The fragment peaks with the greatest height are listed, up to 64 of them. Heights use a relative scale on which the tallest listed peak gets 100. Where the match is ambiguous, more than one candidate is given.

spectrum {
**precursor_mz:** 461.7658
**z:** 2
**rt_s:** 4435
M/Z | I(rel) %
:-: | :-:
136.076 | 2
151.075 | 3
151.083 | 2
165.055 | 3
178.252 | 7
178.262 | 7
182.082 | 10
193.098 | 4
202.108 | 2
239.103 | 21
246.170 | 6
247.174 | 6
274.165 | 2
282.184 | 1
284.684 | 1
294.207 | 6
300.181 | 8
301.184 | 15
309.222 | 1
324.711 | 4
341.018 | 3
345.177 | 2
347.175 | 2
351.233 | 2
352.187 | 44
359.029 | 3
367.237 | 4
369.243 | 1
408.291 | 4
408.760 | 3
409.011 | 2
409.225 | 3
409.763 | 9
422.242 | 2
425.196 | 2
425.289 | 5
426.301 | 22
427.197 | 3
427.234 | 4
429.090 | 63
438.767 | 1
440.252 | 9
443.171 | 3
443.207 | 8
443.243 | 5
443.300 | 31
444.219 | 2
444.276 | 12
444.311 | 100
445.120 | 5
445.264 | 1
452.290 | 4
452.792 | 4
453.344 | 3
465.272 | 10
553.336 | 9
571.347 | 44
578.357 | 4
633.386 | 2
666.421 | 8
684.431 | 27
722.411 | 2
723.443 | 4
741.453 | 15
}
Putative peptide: TVGSLILGY (probable)
Mods: none; Theoretical neutral mass: 921.5171 Da; Bonds covered: 6 of 8; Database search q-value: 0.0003; Measured neutral mass: 921.517 Da
Labelled peaks: 136.076: Y immonium; 182.082: y1; 239.103: y2; 345.177: b4; 352.187: y3; 440.252: b5-H2O; 465.272: y4; 553.336: b6-H2O; 571.347: b6; 578.357: y5; 666.421: b7-H2O; 684.431: b7; 722.411: y7; 723.443: b8-H2O; 741.453: b8

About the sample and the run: The sample was obtained from Homo sapiens. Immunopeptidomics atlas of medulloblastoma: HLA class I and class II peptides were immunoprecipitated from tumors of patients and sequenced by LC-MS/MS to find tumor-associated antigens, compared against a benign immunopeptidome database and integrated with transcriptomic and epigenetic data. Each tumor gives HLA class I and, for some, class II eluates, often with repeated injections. Conditions of this sample: material: brain tumor tissue; clinical group: medulloblastoma; extract: HLA class I immunoprecipitation (W6/32). Protease treatment was omitted before the peptides were measured. Instrument = Orbitrap Fusion Lumos; fragmentation = CID.